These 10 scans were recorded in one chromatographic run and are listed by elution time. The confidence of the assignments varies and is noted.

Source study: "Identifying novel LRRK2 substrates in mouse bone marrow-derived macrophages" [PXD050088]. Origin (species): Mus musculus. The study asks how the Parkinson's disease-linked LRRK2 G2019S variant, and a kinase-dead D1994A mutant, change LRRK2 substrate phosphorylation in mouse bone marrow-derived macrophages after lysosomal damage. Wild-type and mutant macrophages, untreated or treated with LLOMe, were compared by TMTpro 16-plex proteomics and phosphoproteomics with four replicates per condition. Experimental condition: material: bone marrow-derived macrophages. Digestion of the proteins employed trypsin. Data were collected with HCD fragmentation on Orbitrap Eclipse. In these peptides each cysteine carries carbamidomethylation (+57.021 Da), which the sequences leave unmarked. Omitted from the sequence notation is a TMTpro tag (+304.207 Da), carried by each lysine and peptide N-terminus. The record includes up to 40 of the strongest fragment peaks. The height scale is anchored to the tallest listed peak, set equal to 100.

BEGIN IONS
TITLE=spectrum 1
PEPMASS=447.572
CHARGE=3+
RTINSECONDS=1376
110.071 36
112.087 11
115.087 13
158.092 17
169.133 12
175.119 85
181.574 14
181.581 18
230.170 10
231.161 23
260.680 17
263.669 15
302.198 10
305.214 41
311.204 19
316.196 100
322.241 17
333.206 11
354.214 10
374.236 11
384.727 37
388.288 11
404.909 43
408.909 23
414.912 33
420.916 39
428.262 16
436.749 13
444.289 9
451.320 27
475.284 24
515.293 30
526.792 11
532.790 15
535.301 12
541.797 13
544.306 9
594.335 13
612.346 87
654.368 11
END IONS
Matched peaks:
- y1, 175.119
- y4, 428.262
- y5, 515.293
- y6, 612.346
- b1^2, 231.161
- y1-NH3, 158.092
- y3-NH3, 354.214
- y6-H2O, 594.335
- b3-H3PO4^2, 316.196
- b6-H3PO4^2, 436.749
- prec-H3PO4^3, 414.912
- R-NH3 immonium, 112.087
- cleaved tag, 305.214
Best candidate: RST[+79.9663]PSGPVR
Match confidence: 85%
Also possible: RS[+79.9663]TPSGPVR - 10%
The peaks do not settle the modification site.
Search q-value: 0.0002

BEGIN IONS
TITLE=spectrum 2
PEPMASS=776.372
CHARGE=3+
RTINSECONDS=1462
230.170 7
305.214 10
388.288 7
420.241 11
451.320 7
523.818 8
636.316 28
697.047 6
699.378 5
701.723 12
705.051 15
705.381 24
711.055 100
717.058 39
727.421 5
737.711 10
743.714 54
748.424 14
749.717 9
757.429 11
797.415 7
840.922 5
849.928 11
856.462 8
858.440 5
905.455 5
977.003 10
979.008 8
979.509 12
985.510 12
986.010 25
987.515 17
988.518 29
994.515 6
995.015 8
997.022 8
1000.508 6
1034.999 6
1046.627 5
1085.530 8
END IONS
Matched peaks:
- y1, 451.320
- b1, 420.241
- b3, 636.316
- y7-H3PO4, 1046.627
- y7-H3PO4^2, 523.818
- y11-H3PO4^2, 797.415
- y13-H3PO4^2, 905.455
- b7-H3PO4, 1085.530
- prec-H3PO4^3, 743.714
- cleaved tag, 305.214
Best candidate: DTDHSRS[+79.9663]PS[+79.9663]RSVSK
Match confidence: 25%
Also possible: DTDHSRS[+79.9663]PSRSVS[+79.9663]K - 25%; DTDHSRS[+79.9663]PSRS[+79.9663]VSK - 25%
The peaks do not settle the modification site.

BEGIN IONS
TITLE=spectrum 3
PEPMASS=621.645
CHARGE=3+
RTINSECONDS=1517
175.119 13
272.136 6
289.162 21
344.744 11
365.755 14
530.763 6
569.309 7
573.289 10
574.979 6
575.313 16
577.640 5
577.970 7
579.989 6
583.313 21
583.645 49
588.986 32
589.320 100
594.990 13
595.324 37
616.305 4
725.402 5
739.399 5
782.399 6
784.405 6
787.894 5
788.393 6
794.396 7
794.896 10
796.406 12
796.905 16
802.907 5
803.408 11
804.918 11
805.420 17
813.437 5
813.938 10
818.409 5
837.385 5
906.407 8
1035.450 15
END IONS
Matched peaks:
- y1, 175.119
- y2, 289.162
- y6, 837.385
- b3^2, 365.755
- b9^2, 787.894
- y2-NH3, 272.136
- y7-H3PO4, 906.407
- y8-H3PO4, 1035.450
- prec-H3PO4^3, 588.986
- b9^2 M+1, 788.393
Best candidate: LRRES[+79.9663]QYQENR
Match confidence: 98%
Also possible: none
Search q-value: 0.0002

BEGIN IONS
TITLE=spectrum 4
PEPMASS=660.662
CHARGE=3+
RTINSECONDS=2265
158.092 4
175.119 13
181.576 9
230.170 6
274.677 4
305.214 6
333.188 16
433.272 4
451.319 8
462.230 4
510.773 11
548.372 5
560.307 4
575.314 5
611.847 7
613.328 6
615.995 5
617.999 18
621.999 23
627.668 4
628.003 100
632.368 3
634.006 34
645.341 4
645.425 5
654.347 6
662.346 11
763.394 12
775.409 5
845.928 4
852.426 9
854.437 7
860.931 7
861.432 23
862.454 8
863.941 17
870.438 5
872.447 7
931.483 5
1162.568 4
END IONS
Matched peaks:
- y1, 175.119
- y3, 333.188
- y4, 462.230
- y5, 575.314
- y6, 662.346
- y7, 763.394
- y8, 862.454
- b2^2, 274.677
- y1-NH3, 158.092
- y9-H3PO4, 931.483
- y12-H3PO4, 1162.568
- b3-NH3, 632.368
- b8-H3PO4^2, 510.773
- b9-H3PO4^2, 560.307
- b11-H3PO4^2, 654.347
- b13-H3PO4^2, 775.409
- b15-H3PO4^2, 854.437
- prec-H3PO4^3, 628.003
- cleaved tag, 305.214
Best candidate: SRTASGSS[+79.9663]VTSLEGTR
Match confidence: 80%
Also possible: SRTASGS[+79.9663]SVTSLEGTR - 10%; SRTAS[+79.9663]GSSVTSLEGTR - 5%
The peaks do not settle the modification site.

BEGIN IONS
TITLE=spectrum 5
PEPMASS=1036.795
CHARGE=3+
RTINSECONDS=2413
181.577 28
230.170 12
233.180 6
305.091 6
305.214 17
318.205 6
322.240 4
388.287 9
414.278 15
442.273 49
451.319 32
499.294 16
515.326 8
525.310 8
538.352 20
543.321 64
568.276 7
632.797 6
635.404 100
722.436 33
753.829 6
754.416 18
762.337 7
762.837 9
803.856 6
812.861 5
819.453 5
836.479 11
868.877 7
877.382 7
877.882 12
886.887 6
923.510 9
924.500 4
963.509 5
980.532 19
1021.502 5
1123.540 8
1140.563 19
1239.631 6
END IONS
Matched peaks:
- y1, 451.319
- y2, 538.352
- y3, 635.404
- y3^2, 318.205
- y4, 722.436
- y5, 836.479
- y6, 923.510
- y7, 980.532
- y8, 1140.563
- y9, 1239.631
- b1, 442.273
- b2, 543.321
- b4, 754.416
- y5-NH3, 819.453
- y7-NH3, 963.509
- y8-NH3, 1123.540
- b2-H2O, 525.310
- a1, 414.278
- a2, 515.326
- internal CGS, 305.091
- cleaved tag, 305.214
Best candidate: HTPNTS[+79.9663]DNEGSDTEVCGSNSPSK
Match confidence: 50%
Also possible: HTPNTSDNEGS[+79.9663]DTEVCGSNSPSK - 25%; HTPNT[+79.9663]SDNEGSDTEVCGSNSPSK - 10%; HTPNTSDNEGSDT[+79.9663]EVCGSNSPSK - 10%
The peaks do not settle the modification site.

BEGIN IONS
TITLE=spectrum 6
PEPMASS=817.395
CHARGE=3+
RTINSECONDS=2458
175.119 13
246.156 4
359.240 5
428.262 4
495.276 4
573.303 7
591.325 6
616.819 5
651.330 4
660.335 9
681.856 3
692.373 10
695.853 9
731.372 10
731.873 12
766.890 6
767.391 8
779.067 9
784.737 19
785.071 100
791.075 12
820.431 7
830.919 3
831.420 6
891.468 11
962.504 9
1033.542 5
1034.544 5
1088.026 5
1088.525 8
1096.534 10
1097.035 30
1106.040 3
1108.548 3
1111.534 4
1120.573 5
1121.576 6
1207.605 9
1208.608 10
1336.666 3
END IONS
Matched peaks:
- y1, 175.119
- y2, 246.156
- y3, 359.240
- b7^2, 573.303
- b8^2, 616.819
- b9^2, 660.335
- b10^2, 695.853
- b11^2, 731.372
- b12^2, 766.890
- b13^2, 830.919
- y4-H3PO4, 428.262
- y5-H3PO4, 591.325
- y6-H3PO4, 692.373
- y7-H3PO4, 820.431
- y8-H3PO4, 891.468
- y9-H3PO4, 962.504
- y10-H3PO4, 1033.542
- y11-H3PO4, 1120.573
- y12-H3PO4, 1207.605
- b9-H2O^2, 651.330
- prec-H3PO4^3, 784.737
- b11^2 M+1, 731.873
- b12^2 M+1, 767.391
- b13^2 M+1, 831.420
- y10-H3PO4 M+1, 1034.544
- y11-H3PO4 M+1, 1121.576
- y12-H3PO4 M+1, 1208.608
Best candidate: NRQENAQSSAAAQTYS[+79.9663]LAR
Match confidence: 98%
Also possible: none

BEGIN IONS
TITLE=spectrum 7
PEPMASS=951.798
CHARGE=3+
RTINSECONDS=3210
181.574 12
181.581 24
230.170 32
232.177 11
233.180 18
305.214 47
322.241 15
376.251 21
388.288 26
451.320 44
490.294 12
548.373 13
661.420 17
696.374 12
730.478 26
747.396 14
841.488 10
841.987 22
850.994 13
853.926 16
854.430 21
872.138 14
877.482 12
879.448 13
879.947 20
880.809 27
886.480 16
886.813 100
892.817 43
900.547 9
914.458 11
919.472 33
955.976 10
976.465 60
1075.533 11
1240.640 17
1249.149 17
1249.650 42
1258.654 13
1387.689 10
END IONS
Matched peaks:
- y1, 451.320
- b1, 376.251
- b2, 490.294
- b4, 747.396
- b7, 976.465
- b8, 1075.533
- b14^2, 879.448
- y4-H3PO4, 730.478
- cleaved tag, 305.214
- b14^2 M+1, 879.947
Best candidate: ANQEGGDVPGTRRDST[+79.9663]PS[+79.9663]LK
Match confidence: 50%
Also possible: ANQEGGDVPGTRRDS[+79.9663]TPS[+79.9663]LK - 30%; ANQEGGDVPGTRRDS[+79.9663]T[+79.9663]PSLK - 10%
The peaks do not settle the modification site.

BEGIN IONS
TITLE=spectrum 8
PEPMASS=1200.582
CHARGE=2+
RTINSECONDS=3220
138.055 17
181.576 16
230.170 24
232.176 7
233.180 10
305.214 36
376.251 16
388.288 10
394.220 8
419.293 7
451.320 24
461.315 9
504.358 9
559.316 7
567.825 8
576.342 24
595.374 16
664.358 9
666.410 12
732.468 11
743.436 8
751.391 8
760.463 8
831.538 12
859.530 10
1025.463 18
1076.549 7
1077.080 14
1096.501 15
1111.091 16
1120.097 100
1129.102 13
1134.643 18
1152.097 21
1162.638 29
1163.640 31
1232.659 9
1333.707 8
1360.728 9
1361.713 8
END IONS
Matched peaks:
- y1, 451.320
- y3, 595.374
- y4, 666.410
- b1, 461.315
- b2, 576.342
- b4, 760.463
- b5, 859.530
- b8, 1162.638
- b2-NH3, 559.316
- b4-NH3, 743.436
- a4, 732.468
- a5, 831.538
- a8, 1134.643
- cleaved tag, 305.214
- b8 M+1, 1163.640
Best candidate: RDALVSTDS[+79.9663]EM[+15.9949]EAGSK
Match confidence: 95%
Also possible: none
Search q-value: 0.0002

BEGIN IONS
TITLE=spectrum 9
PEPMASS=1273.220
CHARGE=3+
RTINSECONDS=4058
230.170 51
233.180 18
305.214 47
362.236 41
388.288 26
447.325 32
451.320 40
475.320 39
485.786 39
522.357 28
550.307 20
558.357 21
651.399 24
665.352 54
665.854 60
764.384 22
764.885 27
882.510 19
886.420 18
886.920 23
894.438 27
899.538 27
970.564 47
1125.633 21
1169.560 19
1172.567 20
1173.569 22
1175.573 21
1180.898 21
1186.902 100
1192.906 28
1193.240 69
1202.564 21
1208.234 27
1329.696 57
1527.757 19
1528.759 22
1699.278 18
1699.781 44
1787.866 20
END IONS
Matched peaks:
- y1, 451.320
- y2, 522.357
- y3, 651.399
- y5, 970.564
- y5^2, 485.786
- y6^2, 550.307
- y8, 1329.696
- y8^2, 665.352
- b1, 362.236
- b2, 475.320
- y10-H3PO4, 1527.757
- y10-H3PO4^2, 764.384
- y12-H3PO4^2, 886.420
- b3-CH4SO, 558.357
- b7-CH4SO, 899.538
- b9-CH4SO, 1125.633
- a2, 447.325
- cleaved tag, 305.214
- y8^2 M+1, 665.854
- y10-H3PO4^2 M+1, 764.885
- y12-H3PO4^2 M+1, 886.920
- y10-H3PO4 M+1, 1528.759
Best candidate: GLM[+15.9949]AGGRPEGQYS[+79.9663]EDEDT[+79.9663]DTEEYREAK
Match confidence: 55%
Also possible: GLM[+15.9949]AGGRPEGQY[+79.9663]SEDEDT[+79.9663]DTEEYREAK - 35%
The peaks do not settle the modification site.

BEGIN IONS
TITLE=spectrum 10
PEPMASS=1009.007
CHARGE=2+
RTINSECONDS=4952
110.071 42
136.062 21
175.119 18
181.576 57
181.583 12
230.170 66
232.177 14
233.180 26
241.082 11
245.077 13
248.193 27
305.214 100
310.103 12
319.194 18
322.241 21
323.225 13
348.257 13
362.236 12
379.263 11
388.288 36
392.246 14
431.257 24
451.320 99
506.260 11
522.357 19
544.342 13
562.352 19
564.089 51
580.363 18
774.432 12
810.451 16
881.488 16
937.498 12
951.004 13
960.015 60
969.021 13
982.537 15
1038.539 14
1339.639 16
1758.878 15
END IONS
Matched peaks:
- y1, 451.320
- y2, 580.363
- y4, 810.451
- y5, 881.488
- y6, 982.537
- b1, 362.236
- y2-H2O, 562.352
- b2-H3PO4, 431.257
- b3-H3PO4, 544.342
- b5-H3PO4, 774.432
- b6-H3PO4, 937.498
- b7-H3PO4, 1038.539
- prec-H3PO4^2, 960.015
- cleaved tag, 305.214
Best candidate: GS[+79.9663]ITEYTATEEK
Match confidence: 90%
Also possible: GSIT[+79.9663]EYTATEEK - 10%
The peaks do not settle the modification site.
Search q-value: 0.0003